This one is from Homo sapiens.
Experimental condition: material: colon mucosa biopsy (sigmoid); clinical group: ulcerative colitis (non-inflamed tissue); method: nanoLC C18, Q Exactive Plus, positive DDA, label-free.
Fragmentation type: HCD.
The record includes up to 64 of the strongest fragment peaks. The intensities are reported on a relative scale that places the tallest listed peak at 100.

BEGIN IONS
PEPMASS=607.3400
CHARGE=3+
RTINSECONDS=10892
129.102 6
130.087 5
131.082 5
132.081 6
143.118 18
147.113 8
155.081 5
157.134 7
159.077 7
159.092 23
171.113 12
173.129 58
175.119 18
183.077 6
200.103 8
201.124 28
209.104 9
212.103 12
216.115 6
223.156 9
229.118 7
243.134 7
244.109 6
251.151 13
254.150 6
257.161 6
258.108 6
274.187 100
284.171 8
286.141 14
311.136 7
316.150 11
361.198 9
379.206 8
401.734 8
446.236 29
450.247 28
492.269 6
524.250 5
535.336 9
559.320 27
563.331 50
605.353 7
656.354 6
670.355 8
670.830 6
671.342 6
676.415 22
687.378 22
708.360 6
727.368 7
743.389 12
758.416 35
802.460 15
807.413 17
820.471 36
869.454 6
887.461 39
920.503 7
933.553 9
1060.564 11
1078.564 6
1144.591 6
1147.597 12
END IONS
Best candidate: HIQALISGIEAQLGDVR 0.99
PTMs: none
Elemental formula: C79H134N24O25
Explained intensity: 71%
Backbone bonds with an ion: 13 of 16
Protein: Keratin, type I cytoskeletal 19 (KRT19, P08727)
Position in protein: 337-353
Organism: Homo sapiens
Observed mass: 1818.998 Da
Peak annotations: GI-CO internal 143.12; GI internal 171.11; IS-CO internal 173.13; y_1 175.12; QA internal 200.10; IS internal 201.12; a_2 223.16; IE internal 243.13; b_2 251.15; y_2-NH3 257.16; y_2 274.19; LGD internal 286.14; b_3-H2O 361.20; b_3 379.21; b_8-H2O 2+ 401.73; y_4 446.24; b_4 450.25; a_5 535.34; y_5 559.32; b_5 563.33; y_6-NH3 670.36; b_6 676.42; y_6 687.38; y_7 758.42; b_8-H2O 802.46; b_8 820.47; y_8-H2O 869.45; y_8 887.46; b_9 933.55; y_11 1144.59